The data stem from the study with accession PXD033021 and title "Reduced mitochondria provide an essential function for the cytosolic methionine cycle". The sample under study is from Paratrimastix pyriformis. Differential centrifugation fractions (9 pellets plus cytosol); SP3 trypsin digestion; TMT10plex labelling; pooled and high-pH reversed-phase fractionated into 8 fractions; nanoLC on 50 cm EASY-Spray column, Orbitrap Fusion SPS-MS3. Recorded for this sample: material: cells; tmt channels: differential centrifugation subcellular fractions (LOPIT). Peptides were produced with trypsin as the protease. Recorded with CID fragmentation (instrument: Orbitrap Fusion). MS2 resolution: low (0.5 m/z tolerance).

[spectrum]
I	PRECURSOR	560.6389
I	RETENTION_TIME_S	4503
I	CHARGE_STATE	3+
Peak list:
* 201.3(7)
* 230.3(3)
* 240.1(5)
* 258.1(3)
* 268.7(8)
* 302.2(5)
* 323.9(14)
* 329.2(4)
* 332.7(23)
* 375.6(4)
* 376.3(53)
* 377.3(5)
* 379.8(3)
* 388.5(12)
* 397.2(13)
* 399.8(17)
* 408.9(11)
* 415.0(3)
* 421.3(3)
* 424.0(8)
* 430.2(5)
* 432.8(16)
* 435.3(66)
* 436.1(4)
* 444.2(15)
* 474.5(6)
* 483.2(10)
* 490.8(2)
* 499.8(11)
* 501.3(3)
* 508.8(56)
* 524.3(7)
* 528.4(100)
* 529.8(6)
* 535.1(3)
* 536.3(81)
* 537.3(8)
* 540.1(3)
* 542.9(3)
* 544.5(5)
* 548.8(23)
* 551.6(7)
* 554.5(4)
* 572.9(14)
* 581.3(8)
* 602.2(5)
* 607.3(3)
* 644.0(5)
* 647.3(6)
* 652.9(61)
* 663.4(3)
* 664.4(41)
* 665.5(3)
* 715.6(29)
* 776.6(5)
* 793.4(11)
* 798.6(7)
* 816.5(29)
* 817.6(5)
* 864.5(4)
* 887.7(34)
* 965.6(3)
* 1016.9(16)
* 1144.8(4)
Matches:
* [TMT6plex]-VGDTLTAEQC[Carbamidomethyl]K[TMT6plex]	very strong
Molecular formula: C65[13C]8H124N16[15N]2O24S
Share of listed intensity explained: 69%
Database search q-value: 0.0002
Source protein: Ribosome assembly factor mrt4 (PAPYR_3132, A0ABQ8UUV4)
Position in protein: 191-201
Protein's organism: Paratrimastix pyriformis
Peak annotations:
m/z 268.7: y2++
m/z 329.2: b1
m/z 332.7: y3++
m/z 376.3: y1
m/z 377.3: y1 13C
m/z 397.2: y4++
m/z 399.8: b6-H2O++
m/z 408.9: b6++
m/z 432.8: y5++
m/z 435.3: b7-H2O++
m/z 444.2: b7++
m/z 483.2: y6++ or b3-H2O
m/z 499.8: b8-H2O++
m/z 501.3: b3
m/z 508.8: b8++
m/z 536.3: y2
m/z 537.3: y2 13C
m/z 572.9: b9++
m/z 581.3: y8-H2O++
m/z 602.2: b4
m/z 647.3: y3-NH3
m/z 652.9: b10++
m/z 664.4: y3
m/z 665.5: y3 13C
m/z 715.6: b5
m/z 793.4: y4
m/z 816.5: b6
m/z 817.6: b6 13C
m/z 864.5: y5
m/z 887.7: b7
m/z 965.6: y6